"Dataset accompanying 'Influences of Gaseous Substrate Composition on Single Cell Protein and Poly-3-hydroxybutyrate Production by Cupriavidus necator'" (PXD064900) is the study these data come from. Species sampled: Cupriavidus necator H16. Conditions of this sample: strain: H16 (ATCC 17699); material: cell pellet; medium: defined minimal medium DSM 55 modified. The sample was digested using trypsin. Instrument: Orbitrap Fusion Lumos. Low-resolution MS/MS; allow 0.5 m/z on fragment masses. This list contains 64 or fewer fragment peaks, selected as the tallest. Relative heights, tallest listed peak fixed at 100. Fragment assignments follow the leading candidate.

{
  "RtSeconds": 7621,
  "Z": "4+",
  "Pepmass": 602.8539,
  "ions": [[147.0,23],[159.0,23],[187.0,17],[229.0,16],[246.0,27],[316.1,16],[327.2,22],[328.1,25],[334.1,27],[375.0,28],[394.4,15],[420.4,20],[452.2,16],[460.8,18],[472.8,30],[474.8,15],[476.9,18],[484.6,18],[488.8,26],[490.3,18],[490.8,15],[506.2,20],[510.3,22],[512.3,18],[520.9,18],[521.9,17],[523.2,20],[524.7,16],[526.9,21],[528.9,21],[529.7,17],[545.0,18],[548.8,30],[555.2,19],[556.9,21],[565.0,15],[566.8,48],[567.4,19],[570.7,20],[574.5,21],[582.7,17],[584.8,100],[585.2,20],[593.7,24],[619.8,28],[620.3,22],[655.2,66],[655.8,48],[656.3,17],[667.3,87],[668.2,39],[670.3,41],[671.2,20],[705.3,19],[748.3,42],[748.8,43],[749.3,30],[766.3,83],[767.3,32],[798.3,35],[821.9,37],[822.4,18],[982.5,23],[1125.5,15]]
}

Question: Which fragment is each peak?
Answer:
y1	147.0
y2	246.0
y3	375.0
y6	670.3
y7	798.3
y9 2+	506.2
y10	1125.5
y11 2+	619.8
y12 2+	655.2
y13 2+	705.3
y14 2+	748.8
y15 2+	821.9
b4	328.1
b7	667.3
b7 2+	334.1
b8	766.3
y5-H2O	555.2
b10-H2O	982.5
a3 or y2-NH3	229.0
b7 M+1	668.2
y6 M+1	671.2
b8 M+1	767.3

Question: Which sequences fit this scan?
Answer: AGKAPIEVFSVAINNVKPVVEVK, 99%

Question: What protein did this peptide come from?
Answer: Small ribosomal subunit protein uS7 (rpsG, Q0K610), residues 54 to 76.

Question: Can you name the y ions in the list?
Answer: y1, y2, y3, y6, y7, y9, y10, y11, y12, y13, y14 and y15.